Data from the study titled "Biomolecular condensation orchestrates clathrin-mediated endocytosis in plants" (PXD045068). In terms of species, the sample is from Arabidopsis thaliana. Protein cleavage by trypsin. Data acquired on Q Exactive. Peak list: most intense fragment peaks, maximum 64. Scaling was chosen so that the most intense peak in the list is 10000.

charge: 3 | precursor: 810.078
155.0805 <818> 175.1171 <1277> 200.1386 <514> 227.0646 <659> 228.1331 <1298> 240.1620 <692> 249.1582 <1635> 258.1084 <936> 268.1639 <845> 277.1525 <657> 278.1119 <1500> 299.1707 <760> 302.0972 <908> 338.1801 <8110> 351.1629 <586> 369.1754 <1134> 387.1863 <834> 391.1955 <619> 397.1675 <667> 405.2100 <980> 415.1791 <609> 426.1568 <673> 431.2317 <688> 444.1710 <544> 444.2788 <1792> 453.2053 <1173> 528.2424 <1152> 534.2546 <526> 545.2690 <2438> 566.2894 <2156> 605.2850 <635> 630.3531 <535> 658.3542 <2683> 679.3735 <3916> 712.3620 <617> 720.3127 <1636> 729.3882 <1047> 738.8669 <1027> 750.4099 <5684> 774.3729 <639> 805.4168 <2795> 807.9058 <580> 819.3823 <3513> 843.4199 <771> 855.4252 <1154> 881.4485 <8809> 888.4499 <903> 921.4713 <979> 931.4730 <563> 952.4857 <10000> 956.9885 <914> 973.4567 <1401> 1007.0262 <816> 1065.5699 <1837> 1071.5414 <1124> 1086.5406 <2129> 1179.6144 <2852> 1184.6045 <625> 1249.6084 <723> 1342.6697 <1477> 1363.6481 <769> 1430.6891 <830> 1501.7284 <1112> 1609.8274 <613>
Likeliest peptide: LYQEADVPGLYNLAMAIIDYR [0.99]
Mods: none
Chemical formula: C111H170N26O33S
Calculated mass: 2427.2144 Da
Stretches of unproven order: L1-Y2, P8-G9
Peak assignments:
  175.12 y1+ +R
  338.18 y2+ +Y
  453.21 y3+ +D
  566.29 y4+ +I
  679.37 y5+ +I
  750.41 y6+ +A
  881.45 y7+ +M
  952.49 y8+ +A
  1065.57 y9+ +L
  1179.61 y10+ +N
  1342.67 y11+ +Y
  1609.83 y14+ +PGL
  805.42 y14++
  277.15 b2+ +LY
  405.21 b3+ +Q
  534.25 b4+ +E
  605.29 b5+ +A
  720.31 b6+ +D
  819.38 b7+ +V
  973.46 b9+ +PG
  1086.54 b10+ +L
  1249.61 b11+ +Y
  1363.65 b12+ +N
  249.16 a2+
  155.08 PG internal
  200.14 NL-CO internal
  228.13 NL internal
  258.11 QE internal
  268.16 PGL internal
  278.11 YN internal
  299.17 NLA internal
  369.18 DVPG internal
  391.20 LYN internal
  444.17 QEAD internal
  545.27 PGLYN internal
  658.35 PGLYNL internal
Probably co-isolated: EDGIVAGVALADMIFEHVDPSLK, charge 3, m/z 809.41; its peaks: b3+ 302.10, b4+ 415.18, y4+ 444.28, y9+ 1071.54, y12+ 1430.69, y13+ 1501.73